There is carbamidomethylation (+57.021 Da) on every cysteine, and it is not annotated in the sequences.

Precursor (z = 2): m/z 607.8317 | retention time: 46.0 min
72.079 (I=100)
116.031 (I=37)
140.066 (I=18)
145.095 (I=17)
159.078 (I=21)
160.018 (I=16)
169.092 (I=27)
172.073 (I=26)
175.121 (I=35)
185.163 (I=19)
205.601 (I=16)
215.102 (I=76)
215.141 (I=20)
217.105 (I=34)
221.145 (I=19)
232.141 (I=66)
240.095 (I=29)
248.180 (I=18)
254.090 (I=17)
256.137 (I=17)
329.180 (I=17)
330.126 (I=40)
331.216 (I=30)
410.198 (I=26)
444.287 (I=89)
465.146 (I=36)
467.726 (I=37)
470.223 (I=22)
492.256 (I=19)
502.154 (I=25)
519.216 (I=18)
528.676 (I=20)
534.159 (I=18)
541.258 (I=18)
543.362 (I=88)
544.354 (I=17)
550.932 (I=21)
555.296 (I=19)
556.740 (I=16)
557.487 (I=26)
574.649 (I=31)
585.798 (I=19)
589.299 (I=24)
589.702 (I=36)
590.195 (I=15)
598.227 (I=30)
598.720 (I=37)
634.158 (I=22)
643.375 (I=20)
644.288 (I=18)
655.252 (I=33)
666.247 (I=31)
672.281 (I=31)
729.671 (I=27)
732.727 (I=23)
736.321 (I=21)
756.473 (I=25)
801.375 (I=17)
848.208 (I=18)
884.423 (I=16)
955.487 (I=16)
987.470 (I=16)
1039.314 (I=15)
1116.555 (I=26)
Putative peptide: VDDENVVLVGR
Certainty: fairly confident
Also possible: none in contention
Modifications: none; Chemical formula: C51H87N15O19; Calculated monoisotopic mass: 1213.6303 Da; Share of listed intensity explained: 35%; Bonds covered: 8 of 10; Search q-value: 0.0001; From protein: Glucoamylase (amy5, I3R5J7); Location: 930-940; Neutral mass: 1213.649 Da; Residues whose order the peaks leave open: V1-D2, N5-V6
Ions assigned: immonium V (72.08); y1 (175.12); b2 (215.10); y2 (232.14); b3 (330.13); y4 (444.29); y9-NH3²⁺ (492.26); y5 (543.36); a6 (644.29); b6-NH3 (655.25); b6 (672.28); y7 (756.47); b8 (884.42)

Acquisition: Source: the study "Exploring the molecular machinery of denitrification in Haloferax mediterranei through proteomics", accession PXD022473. Taxonomy: Haloferax mediterranei ATCC 33500. The study characterises the membrane proteome of the haloarchaeon Haloferax mediterranei grown anaerobically with nitrate (denitrifying conditions). Membranes were solubilised with Triton X-100 into micelles, which were enriched for denitrification enzymes by two anion-exchange chromatography steps, and the crude extract and eluates were analysed by LC-MS/MS. Proteolysis: trypsin. Fragmentation used: CID.